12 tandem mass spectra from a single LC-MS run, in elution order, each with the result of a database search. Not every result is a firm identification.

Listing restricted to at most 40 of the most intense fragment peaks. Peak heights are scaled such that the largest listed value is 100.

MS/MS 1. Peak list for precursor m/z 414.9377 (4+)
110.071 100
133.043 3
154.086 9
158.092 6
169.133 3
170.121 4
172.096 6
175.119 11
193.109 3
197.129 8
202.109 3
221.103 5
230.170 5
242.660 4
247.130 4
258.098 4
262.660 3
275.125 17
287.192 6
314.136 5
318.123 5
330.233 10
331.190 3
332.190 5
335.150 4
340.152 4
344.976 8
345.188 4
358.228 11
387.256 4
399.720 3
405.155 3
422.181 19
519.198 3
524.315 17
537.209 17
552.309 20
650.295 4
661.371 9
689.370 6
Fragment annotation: 175.119 y1 +R; 335.150 y2 +C[+57.0215]; 422.181 y3 +S; 537.209 y4 +D; 650.295 y5 +L; 287.192 b1 +[+229.1629]-G; 358.228 b2 +A; 552.309 b4 +GH; 689.370 b5 +H; 345.188 b5^2+; 158.092 y1-NH3; 318.123 y2-NH3; 405.155 y3-NH3; 519.198 y4-H2O; 330.233 a2; 387.256 a3; 524.315 a4; 661.371 a5; 247.130 HH-CO internal; 275.125 HH internal; 110.071 Imm-H; 133.043 Imm-C(cam); 230.170 whole tag
ID: [+229.1629]-GAGHHHT[+79.9663]LDSC[+57.0215]R, firm, 99%

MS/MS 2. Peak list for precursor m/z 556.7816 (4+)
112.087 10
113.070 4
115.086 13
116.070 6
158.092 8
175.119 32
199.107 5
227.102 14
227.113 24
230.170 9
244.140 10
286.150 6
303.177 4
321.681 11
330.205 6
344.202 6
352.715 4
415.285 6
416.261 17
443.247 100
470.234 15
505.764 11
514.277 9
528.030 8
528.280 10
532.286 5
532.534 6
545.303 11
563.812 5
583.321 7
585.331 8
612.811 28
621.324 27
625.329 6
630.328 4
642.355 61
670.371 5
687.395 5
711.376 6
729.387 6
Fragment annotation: 175.119 y1 +R; 303.177 y2 +Q; 416.261 y3 +I; 545.303 y4 +E; 642.355 y5 +P; 321.681 y5^2+; 443.247 y7^2+ +SR; 687.395 b4; 344.202 b4^2+; 158.092 y1-NH3; 286.150 y2-NH3; 528.280 y4-NH3; 625.329 y5-NH3; 670.371 b4-NH3; 514.277 b7-H3PO4^2+; 563.812 b8-H3PO4^2+; 621.324 b9-H3PO4^2+; 532.286 prec-H3PO4^4+; 199.107 PE-CO internal; 227.102 PE internal; 244.140 SR internal; 470.234 SRPE internal; 112.087 Imm-R-NH3; 230.170 whole tag; 532.534 prec-H3PO4^4+ iso1
ID: [+229.1629]-ARTES[+79.9663]RDVDSRPEIQR, good, 90%; else [+229.1629]-ART[+79.9663]ESRDVDSRPEIQR, speculative, 5%

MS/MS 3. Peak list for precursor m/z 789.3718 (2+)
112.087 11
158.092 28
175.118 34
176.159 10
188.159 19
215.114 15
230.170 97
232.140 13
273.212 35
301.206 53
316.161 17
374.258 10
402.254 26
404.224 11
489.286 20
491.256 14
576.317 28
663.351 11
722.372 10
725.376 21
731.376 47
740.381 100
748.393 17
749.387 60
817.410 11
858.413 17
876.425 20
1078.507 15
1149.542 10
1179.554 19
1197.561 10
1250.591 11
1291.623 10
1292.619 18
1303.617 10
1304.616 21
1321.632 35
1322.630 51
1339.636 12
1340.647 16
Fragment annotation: 175.118 y1 +R; 232.140 y2 +G; 404.224 y4 +AT; 491.256 y5 +S; 748.393 y8 +GSL; 301.206 b1 +[+229.1629]-A; 402.254 b2 +T; 489.286 b3 +S; 576.317 b4 +S; 663.351 b5 +S; 158.092 y1-NH3; 215.114 y2-NH3; 316.161 y3-NH3; 817.410 y9-H3PO4; 1078.507 y12-H3PO4; 1179.554 y13-H3PO4; 876.425 b8-H3PO4; 273.212 a1; 374.258 a2; 740.381 prec-H3PO4^2+; 112.087 Imm-R-NH3; 230.170 whole tag
ID: [+229.1629]-ATSSSS[+79.9663]GSLSATGR, good, 95%

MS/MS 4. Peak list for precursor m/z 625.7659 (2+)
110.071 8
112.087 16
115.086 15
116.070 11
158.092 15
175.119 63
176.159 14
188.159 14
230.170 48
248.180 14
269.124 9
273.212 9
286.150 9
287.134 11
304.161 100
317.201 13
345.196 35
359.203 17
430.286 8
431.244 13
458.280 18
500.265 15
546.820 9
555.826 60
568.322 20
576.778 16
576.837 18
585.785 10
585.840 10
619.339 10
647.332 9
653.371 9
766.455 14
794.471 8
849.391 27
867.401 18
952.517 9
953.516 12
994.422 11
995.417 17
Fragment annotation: 175.119 y1 +R; 304.161 y2 +E; 317.201 b1 +[+229.1629]-S; 431.244 b2 +N; 158.092 y1-NH3; 286.150 y2-H2O; 287.134 y2-NH3; 500.265 b3-H3PO4; 647.332 b4-H3PO4; 849.391 b6-H3PO4; 576.778 prec-H3PO4^2+; 112.087 Imm-R-NH3; 230.170 whole tag
ID: [+229.1629]-SNS[+79.9663]FSDER, good, 90%; else [+229.1629]-SNSFS[+79.9663]DER, speculative, 5%

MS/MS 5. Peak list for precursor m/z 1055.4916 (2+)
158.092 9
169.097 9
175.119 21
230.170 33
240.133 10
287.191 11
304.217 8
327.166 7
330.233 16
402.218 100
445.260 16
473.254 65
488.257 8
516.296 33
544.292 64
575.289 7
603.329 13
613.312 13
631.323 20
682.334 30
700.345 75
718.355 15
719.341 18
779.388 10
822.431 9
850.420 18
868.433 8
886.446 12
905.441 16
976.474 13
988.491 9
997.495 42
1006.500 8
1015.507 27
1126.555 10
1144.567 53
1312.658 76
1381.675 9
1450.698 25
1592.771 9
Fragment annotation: 175.119 y1 +R; 488.257 y5; 575.289 y6 +S; 719.341 y8 +GS; 905.441 y10 +SV; 976.474 y11 +A; 1144.567 y13 +PA; 1312.658 y15 +PA; 287.191 b1 +[+229.1629]-G; 402.218 b2 +D; 473.254 b3 +A; 544.292 b4 +A; 631.323 b5 +S; 158.092 y1-NH3; 1126.555 y13-H2O; 1381.675 y16-H3PO4; 613.312 b5-H2O; 700.345 b6-H3PO4; 868.433 b8-H3PO4; 445.260 a3; 516.296 a4; 603.329 a5; 1006.500 prec-H3PO4^2+; 169.097 PA internal; 240.133 APA internal; 327.166 PAAS internal; 230.170 whole tag
ID: [+229.1629]-GDAASS[+79.9663]PAPAASVGSSQGGAR, firm, 99%

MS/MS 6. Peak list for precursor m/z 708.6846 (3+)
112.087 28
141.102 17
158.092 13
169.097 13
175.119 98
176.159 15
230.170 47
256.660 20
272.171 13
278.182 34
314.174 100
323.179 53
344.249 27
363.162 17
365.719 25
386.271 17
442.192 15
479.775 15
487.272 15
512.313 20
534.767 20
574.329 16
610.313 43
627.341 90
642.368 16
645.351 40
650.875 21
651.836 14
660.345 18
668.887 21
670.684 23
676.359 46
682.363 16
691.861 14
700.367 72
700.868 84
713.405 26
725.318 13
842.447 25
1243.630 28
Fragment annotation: 175.119 y1 +R; 365.719 y6^2+; 479.775 y8^2+ +VE; 651.836 y12^2+; 700.367 y13^2+ +P; 386.271 b1 +[+229.1629]-R; 725.318 b4 +GS[+79.9663]D; 363.162 b4^2+; 158.092 y1-NH3; 642.368 y5-NH3; 713.405 y6-NH3; 842.447 y7-NH3; 691.861 y13-NH3^2+; 512.313 b3-H3PO4; 256.660 b3-H3PO4^2+; 627.341 b4-H3PO4; 314.174 b4-H3PO4^2+; 534.767 b9-H3PO4^2+; 141.102 PA-CO internal; 169.097 PA internal; 442.192 PASGE internal; 112.087 Imm-R-NH3; 230.170 whole tag; 700.868 y13^2+ iso1
ID: [+229.1629]-RGS[+79.9663]DPASGEVEASQLRR, good, 90%

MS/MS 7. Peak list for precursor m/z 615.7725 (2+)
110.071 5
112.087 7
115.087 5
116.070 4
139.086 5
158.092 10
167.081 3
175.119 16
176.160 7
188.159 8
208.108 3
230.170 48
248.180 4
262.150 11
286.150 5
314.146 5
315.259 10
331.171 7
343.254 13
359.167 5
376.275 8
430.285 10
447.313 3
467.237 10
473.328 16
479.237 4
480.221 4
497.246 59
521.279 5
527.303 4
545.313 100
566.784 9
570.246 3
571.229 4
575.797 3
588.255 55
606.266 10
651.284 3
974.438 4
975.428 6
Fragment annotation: 175.119 y1 +R; 262.150 y2 +S; 343.254 b1 +[+229.1629]-L; 430.285 b2 +S; 545.313 b3 +D; 158.092 y1-NH3; 331.171 y3-H3PO4; 588.255 y5-H3PO4; 527.303 b3-H2O; 315.259 a1; 566.784 prec-H3PO4^2+; 112.087 Imm-R-NH3; 230.170 whole tag
ID: [+229.1629]-LSDPC[+57.0215]S[+79.9663]SR, good, 90%; else [+229.1629]-LSDPC[+57.0215]SS[+79.9663]R, speculative, 10%

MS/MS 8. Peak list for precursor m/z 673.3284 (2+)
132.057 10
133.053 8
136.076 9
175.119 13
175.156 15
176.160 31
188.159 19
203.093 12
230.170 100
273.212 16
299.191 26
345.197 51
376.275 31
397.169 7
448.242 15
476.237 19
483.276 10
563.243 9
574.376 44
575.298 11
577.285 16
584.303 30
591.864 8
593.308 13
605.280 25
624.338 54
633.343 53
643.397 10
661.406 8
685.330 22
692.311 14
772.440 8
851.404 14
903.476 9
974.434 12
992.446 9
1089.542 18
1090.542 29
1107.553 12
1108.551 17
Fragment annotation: 376.275 y1 +K[+229.1629]; 574.376 y3 +PT; 345.197 b1 +[+229.1629]-D; 476.237 b2 +M; 605.280 b3 +E; 643.397 y4-H3PO4; 772.440 y5-H3PO4; 903.476 y6-H3PO4; 448.242 a2; 577.285 a3; 624.338 prec-H3PO4^2+; 230.170 whole tag
ID: [+229.1629]-DMES[+79.9663]PTK[+229.1629], good, 90%; else [+229.1629]-DMESPT[+79.9663]K[+229.1629], speculative, 10%

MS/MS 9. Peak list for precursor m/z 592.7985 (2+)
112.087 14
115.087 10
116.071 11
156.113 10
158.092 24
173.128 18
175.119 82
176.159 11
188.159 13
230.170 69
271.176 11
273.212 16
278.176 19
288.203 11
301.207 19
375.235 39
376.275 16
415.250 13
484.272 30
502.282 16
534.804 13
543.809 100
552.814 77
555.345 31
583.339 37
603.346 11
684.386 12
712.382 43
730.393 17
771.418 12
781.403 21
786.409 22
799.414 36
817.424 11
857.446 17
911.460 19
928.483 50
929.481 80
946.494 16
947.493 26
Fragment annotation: 175.119 y1 +R; 288.203 y2 +L; 375.235 y3 +S; 603.346 y5 +VE; 301.207 b1 +[+229.1629]-A; 415.250 b3 +GG; 158.092 y1-NH3; 271.176 y2-NH3; 786.409 y8-H3PO4; 484.272 b4-H3PO4; 583.339 b5-H3PO4; 712.382 b6-H3PO4; 799.414 b7-H3PO4; 273.212 a1; 543.809 prec-H3PO4^2+; 112.087 Imm-R-NH3; 230.170 whole tag
ID: [+229.1629]-AGGS[+79.9663]VESLR, good, 95%

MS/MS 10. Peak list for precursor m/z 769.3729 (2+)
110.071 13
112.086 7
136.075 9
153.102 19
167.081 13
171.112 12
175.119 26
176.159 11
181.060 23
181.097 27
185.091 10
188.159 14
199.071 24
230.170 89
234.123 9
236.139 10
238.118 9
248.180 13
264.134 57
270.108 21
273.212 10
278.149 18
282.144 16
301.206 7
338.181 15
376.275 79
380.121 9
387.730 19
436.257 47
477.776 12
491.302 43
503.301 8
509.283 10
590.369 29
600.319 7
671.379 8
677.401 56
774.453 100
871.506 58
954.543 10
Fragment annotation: 376.275 y1 +K[+229.1629]; 491.302 y2 +D; 590.369 y3 +V; 677.401 y4 +S; 774.453 y5 +P; 871.506 y6 +P; 436.257 y6^2+; 954.543 y7-H3PO4; 477.776 y7-H3PO4^2+; 199.071 b2-H2O; 270.108 b3-H2O; 167.081 PS-H2O internal; 185.091 PS internal; 264.134 PPS-H2O internal; 282.144 PPS internal; 380.121 PTT[+79.9663] internal; 230.170 whole tag
ID: [+42.0106]-SSAPTT[+79.9663]PPSVDK[+229.1629], fair, 80%; else [+42.0106]-SS[+79.9663]APTTPPSVDK[+229.1629], speculative, 15%

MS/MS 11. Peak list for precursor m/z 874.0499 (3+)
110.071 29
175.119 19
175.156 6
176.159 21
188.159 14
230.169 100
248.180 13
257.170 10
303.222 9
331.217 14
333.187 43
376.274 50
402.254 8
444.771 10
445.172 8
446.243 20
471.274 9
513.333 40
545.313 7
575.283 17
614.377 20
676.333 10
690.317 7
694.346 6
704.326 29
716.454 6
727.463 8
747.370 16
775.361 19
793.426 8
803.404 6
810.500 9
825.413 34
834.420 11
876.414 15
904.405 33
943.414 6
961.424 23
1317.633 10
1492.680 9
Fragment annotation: 376.274 y1 +K[+229.1629]; 513.333 y2 +H; 257.170 y2^2+; 614.377 y3 +T; 727.463 y4 +L; 331.217 b1 +[+229.1629]-T; 446.243 b2 +D; 575.283 b3 +E; 704.326 b4 +E; 775.361 b5 +A; 904.405 b6 +E; 961.424 b7 +G; 810.500 y5-CH4SO; 943.414 b7-H2O; 303.222 a1; 676.333 a4; 747.370 a5; 876.414 a6; 110.071 Imm-H; 230.169 whole tag
ID: [+229.1629]-TDEEAEGPYS[+79.9663]DNEM[+15.9949]LTHK[+229.1629], fair, 65%; else [+229.1629]-TDEEAEGPY[+79.9663]SDNEM[+15.9949]LTHK[+229.1629], speculative, 25%

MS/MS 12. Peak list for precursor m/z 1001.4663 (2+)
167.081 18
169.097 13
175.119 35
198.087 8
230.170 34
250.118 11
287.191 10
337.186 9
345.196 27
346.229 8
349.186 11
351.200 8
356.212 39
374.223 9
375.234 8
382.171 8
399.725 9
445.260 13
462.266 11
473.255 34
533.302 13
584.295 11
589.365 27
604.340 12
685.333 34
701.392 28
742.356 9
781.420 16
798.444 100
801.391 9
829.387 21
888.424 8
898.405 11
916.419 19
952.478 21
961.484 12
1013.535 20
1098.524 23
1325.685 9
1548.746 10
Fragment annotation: 175.119 y1 +R; 375.234 y3 +SI; 589.365 y5 +TL; 1548.746 y16; 287.191 b1 +[+229.1629]-G; 356.212 b2-H3PO4; 952.478 prec-H3PO4^2+; 230.170 whole tag
ID: [+229.1629]-GS[+79.9663]PSGGSTAEASDTLSIR, fair, 80%

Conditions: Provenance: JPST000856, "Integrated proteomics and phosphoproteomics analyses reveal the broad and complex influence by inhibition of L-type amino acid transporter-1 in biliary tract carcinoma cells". The biological material was derived from Homo sapiens. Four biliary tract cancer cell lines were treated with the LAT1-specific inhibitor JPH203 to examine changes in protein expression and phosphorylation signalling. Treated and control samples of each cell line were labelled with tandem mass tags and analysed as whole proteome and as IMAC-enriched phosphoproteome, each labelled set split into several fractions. The sample: strain: KKU-213; material: biliary tract cancer cells; extract: IMAC phosphopeptide enrichment. Protease: trypsin. Data were collected on Q Exactive.